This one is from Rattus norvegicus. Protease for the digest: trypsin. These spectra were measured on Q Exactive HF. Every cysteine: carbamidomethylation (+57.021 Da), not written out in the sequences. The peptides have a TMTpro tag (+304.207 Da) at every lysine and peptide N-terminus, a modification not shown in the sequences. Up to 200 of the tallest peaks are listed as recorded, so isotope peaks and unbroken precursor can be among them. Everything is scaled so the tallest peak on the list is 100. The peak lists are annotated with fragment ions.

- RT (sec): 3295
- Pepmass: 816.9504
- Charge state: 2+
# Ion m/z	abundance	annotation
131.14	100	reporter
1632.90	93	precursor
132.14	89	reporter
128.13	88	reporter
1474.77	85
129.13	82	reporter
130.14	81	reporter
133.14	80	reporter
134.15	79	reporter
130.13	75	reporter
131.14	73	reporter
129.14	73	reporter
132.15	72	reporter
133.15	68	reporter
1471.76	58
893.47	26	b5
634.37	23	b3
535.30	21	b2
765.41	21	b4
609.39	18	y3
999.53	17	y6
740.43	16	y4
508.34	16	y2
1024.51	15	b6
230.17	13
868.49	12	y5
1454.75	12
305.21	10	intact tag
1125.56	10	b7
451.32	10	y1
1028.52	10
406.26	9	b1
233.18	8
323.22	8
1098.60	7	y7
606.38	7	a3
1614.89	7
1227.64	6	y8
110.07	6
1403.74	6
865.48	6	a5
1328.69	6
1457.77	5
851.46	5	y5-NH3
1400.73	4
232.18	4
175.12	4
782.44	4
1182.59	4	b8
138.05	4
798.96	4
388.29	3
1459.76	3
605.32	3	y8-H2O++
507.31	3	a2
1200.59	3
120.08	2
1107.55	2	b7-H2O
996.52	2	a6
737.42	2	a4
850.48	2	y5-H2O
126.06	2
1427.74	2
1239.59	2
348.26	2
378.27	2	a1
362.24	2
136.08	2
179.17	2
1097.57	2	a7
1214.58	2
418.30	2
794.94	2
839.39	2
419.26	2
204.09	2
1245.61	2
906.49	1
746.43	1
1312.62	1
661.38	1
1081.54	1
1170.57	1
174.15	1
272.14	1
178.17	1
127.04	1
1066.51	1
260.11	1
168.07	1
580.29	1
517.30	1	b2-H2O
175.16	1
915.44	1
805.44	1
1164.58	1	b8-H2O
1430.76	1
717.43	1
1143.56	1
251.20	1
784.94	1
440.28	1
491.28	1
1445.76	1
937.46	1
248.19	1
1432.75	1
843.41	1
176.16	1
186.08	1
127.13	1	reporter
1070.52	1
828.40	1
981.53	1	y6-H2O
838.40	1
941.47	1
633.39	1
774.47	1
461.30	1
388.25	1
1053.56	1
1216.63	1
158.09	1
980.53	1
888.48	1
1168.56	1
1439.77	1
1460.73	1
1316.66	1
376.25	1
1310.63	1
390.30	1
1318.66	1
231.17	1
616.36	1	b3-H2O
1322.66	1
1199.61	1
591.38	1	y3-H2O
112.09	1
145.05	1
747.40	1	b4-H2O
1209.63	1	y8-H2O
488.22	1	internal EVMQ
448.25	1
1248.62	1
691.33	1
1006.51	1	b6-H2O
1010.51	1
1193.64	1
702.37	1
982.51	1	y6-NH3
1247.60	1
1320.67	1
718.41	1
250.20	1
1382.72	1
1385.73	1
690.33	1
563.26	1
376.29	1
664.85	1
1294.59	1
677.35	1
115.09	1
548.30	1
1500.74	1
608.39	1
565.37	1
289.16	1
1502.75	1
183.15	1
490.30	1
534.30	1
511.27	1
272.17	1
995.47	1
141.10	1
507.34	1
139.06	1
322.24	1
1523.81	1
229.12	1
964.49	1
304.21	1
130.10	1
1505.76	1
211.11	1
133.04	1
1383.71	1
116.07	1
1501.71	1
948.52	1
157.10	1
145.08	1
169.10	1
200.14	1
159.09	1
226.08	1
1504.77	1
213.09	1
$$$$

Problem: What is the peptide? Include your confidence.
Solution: TEVMQMTGK (confidence 0.99)

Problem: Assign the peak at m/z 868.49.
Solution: m/z 868.49 is labelled y5, which refers to the last 5 residues (QMTGK), charge 1+.

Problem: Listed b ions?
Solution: b1, b2, b3, b4, b5, b6, b7 and b8.

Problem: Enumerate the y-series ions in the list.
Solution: y1, y2, y3, y4, y5, y6, y7 and y8.

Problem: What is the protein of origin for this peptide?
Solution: Dihydroxyacetone phosphate acyltransferase (Gnpat, Q9ES71), residues 545 to 553.